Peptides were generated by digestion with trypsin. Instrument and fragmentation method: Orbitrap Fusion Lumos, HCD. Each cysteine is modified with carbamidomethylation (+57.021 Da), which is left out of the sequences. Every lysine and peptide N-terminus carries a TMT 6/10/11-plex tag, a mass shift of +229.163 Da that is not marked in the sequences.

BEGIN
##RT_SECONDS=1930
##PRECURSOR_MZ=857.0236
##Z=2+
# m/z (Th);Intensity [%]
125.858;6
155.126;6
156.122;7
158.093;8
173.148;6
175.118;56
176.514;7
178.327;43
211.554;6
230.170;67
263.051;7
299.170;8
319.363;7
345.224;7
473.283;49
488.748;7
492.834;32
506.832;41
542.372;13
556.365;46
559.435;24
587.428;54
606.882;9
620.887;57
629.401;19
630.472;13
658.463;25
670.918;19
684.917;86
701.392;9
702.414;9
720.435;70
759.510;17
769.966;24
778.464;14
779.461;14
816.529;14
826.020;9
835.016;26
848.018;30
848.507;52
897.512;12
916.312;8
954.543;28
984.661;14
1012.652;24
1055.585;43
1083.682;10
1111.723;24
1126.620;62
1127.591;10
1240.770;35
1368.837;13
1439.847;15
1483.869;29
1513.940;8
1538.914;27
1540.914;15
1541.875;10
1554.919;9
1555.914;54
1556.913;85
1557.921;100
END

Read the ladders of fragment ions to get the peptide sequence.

The neutral mass is 1712.033 Da for the 2+ precursor at m/z 857.0236.

y ladder as read from the C-terminus, with water plus a proton (19.018) as the base:
y1 175.118: +156.100 = R
y3 345.224: +170.106 = a gap consistent with A + V, or G + L/I
y4 473.283: +128.059 = Q
y6 701.392: +228.109 = a gap consistent with D + L/I, or E + V, or M + P
y8 897.512: +196.120 = a gap consistent with P + V
y9 954.543: +57.031 = G
y10 1055.585: +101.042 = T
y11 1126.620: +71.035 = A
The whole peptide (MH+) lies 586.42 above the last y ion, matching K(+229.16) with the terminal +229.16

Stepping through the b ions from the N-terminus, beginning from a proton (1.007):
b1 587.428: +586.421 = K(+229.16) with the terminal +229.16
b2 658.463: +71.035 = A
b3 759.510: +101.047 = T
b4 816.529: +57.019 = G
b6 1012.652: +196.123 = a gap consistent with P + V
b7 1111.723: +99.071 = V
b8 1240.770: +129.047 = E
b9 1368.837: +128.067 = Q
Spacing between the final b ion and MH+ minus water: 326.19 = a stretch that the mass alone does not identify

Putting the steps together: KATG[196.123 Da]VEQ[170.106 Da]R. This is not a full sequence.

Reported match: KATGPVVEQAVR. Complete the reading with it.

The gap of 196.123 is PV, calculated 196.121.
The gap of 170.106 is AV, calculated 170.106.
Peptide mass: 1712.035 Da (calculated).

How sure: confident, 99%
Ion assignments:
- 158.093: y1-NH3
- 175.118: y1
- 230.170: intact tag
- 299.170: int(QAV)
- 345.224: y3
- 473.283: y4
- 506.832: b6 2+
- 556.365: b7 2+
- 559.435: a1
- 587.428: b1
- 620.887: b8 2+
- 630.472: a2
- 658.463: b2
- 684.917: b9 2+
- 701.392: y6
- 720.435: b10 2+
- 759.510: b3
- 769.966: b11 2+
- 816.529: b4
- 848.018: prec-H2O 2+
- 848.507: prec-NH3 2+
- 897.512: y8
- 954.543: y9
- 984.661: a6
- 1012.652: b6
- 1055.585: y10
- 1111.723: b7
- 1126.620: y11
- 1240.770: b8
- 1368.837: b9
- 1439.847: b10
- 1538.914: b11